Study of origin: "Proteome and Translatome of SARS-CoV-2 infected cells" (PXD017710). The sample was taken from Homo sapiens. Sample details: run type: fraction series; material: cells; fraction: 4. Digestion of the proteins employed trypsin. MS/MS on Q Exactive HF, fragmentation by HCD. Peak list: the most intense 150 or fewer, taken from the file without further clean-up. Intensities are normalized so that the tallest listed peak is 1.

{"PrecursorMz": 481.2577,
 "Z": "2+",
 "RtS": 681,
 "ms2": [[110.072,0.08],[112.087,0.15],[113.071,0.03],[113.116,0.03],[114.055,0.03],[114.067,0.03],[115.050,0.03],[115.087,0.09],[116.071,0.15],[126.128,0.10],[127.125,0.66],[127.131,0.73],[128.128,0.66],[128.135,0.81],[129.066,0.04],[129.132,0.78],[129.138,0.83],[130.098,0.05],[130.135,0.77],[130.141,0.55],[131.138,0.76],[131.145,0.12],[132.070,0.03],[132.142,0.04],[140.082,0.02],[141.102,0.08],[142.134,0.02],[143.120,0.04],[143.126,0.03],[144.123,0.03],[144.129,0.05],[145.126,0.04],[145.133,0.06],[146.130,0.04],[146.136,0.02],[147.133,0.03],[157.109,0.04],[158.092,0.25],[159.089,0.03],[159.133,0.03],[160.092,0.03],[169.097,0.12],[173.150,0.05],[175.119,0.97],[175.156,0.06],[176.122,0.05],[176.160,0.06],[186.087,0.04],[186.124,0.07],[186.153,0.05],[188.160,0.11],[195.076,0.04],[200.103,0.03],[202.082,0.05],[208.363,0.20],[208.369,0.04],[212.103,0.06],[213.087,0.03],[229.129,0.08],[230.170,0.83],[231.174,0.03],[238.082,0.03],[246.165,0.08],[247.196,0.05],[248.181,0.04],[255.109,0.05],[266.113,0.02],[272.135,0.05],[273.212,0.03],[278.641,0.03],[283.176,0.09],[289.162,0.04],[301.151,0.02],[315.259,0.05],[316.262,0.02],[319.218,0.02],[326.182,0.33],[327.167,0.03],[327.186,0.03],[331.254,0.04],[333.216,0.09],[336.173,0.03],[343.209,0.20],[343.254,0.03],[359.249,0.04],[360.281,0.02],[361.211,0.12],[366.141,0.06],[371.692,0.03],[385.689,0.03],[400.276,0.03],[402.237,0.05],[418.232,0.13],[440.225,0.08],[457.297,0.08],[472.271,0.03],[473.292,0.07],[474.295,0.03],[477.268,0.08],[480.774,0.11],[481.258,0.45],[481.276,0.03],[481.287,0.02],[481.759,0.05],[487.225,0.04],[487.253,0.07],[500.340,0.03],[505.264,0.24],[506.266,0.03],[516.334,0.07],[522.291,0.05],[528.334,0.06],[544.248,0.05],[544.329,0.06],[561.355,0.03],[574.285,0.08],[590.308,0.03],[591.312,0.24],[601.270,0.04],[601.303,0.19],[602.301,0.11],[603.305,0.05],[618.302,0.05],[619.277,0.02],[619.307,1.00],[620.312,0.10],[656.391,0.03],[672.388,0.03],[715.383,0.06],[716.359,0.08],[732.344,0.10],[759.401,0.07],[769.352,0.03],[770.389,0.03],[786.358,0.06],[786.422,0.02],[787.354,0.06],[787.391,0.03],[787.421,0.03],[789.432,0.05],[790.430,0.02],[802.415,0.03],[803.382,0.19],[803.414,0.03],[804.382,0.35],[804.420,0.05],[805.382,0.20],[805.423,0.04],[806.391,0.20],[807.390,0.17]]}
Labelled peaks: y1 at 175.119; y3 at 343.209; y4²⁺ at 229.129; y6 at 601.303; b1 at 361.211; b2 at 418.232; b3 at 505.264; b4 at 619.307; b5 at 716.359; b6 at 787.391; y1-H2O at 157.109; y1-NH3 at 158.092; y3-NH3 at 326.182; y4-NH3 at 440.225; b3-H2O at 487.253; a1 at 333.216; a3 at 477.268; a4 at 591.312; a6 at 759.401; precursor²⁺ at 481.258; int PA-CO at 141.102; int PA at 169.097; int SN at 202.082; int NP at 212.103; imm. R-NH3 at 112.087; tag ion at 230.170; reporter ion at 126.128; reporter ion at 127.125; reporter ion at 127.131; reporter ion at 128.128; reporter ion at 128.135; reporter ion at 129.132; reporter ion at 129.138; reporter ion at 130.135; reporter ion at 130.141; reporter ion at 131.138; reporter ion at 131.145; reporter ion+i at 132.142; y1+i at 176.122; tag ion+i at 231.174; y3-NH3+i at 327.186; precursor²⁺+i at 481.759; b3+i at 506.266; y6+i at 602.301; y6+2i at 603.305; b4+i at 620.312
First choice: (tmt)-MGSNPAR
How sure: very strong
Next best: none
Theoretical neutral mass: 960.5014 Da; Error: -0.6 ppm; Backbone bonds with an ion: 6 of 6; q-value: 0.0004; Protein match: Elongation factor G, mitochondrial (GFM1, Q96RP9); Location: 179-185; Neutral mass: 960.501 Da; Residues whose order the peaks leave open: none